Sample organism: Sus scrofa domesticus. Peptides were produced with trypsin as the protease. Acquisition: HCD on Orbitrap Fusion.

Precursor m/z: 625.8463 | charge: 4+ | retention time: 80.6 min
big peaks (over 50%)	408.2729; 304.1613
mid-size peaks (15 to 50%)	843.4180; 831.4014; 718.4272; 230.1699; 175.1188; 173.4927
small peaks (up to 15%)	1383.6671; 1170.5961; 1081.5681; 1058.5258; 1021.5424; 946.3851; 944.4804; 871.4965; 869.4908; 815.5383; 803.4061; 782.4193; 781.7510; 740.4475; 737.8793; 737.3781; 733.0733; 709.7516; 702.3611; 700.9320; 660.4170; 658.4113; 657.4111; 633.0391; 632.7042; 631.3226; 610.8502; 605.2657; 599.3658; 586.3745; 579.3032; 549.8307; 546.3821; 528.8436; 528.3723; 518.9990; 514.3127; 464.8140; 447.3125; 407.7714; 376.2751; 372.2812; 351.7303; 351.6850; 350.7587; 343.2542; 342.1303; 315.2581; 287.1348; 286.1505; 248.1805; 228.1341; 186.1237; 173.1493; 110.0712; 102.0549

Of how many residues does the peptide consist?
Peptide length = 15 residues.

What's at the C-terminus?
R = arginine.

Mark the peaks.
y1 +R at 175.1188, y2 +E at 304.1613, y4 +WD at 605.2657, y7 +PED at 946.3851, y10(2+) +AVK(tmt) at 737.3781, y12(2+) +PD at 843.4180, b1 +(tmt)-I at 343.2542, b2(2+) +K(tmt) at 350.7587, b3 +D at 815.5383, b3(2+) at 408.2729, b5(2+) +PD at 514.3127, b6(2+) +A at 549.8307, b7(2+) +V at 599.3658, b8(3+) +K(tmt) at 518.9990, b11(3+) +PED at 632.7042, b13(3+) +WD at 733.0733, y2-18 at 286.1505, y2-17 at 287.1348, a1 at 315.2581, internal PED at 342.1303, internal AVK(tmt) at 528.3723, internal PDAVK(tmt) at 740.4475, immonium E at 102.0549, intact tag at 230.1699, b11(3+) isotope at 633.0391, y10(2+) isotope at 737.8793

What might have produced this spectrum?
(tmt)-IK(tmt)DPDAVK(tmt)PEDWDER
How sure: almost certain
Looks chimeric with: (tmt)-EASNAEINVGDVAK(tmt)/3 at m/z 625.68, with y1 at 376.2751, y2 at 447.3125, y3 at 546.3821, b4 at 631.3226, b5 at 702.3611, y5 at 718.4272, b6 at 831.4014, b8 at 1058.5258